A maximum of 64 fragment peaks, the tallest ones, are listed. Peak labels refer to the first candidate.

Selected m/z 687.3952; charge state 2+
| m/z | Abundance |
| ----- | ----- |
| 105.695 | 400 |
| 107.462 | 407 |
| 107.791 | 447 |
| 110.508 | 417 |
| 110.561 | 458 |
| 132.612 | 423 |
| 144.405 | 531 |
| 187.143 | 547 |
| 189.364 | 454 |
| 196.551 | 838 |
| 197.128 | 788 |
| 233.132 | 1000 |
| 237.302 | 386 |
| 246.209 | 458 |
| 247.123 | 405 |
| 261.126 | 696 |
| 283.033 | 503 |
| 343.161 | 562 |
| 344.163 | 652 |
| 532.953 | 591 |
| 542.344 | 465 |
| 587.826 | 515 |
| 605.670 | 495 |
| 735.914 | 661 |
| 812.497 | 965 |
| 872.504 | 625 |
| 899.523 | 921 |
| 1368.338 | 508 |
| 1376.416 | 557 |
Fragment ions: 197.128 [b(2)-CH4SO], 233.132 [a(2)], 261.126 [b(2)], 344.163 [b(3)-H2O], 812.497 [y(8)], 899.523 [y(9)]
Peptide: M(+15.99)LTLSGPLSIIGR, probability 90%
Mods: oxidation on M1 | Share of listed intensity explained: 30% | Cleavages seen: 3 of 12

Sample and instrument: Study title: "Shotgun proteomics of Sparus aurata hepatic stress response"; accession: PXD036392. The material is from Sparus aurata. Proteolysis: trypsin. Run on Q Exactive.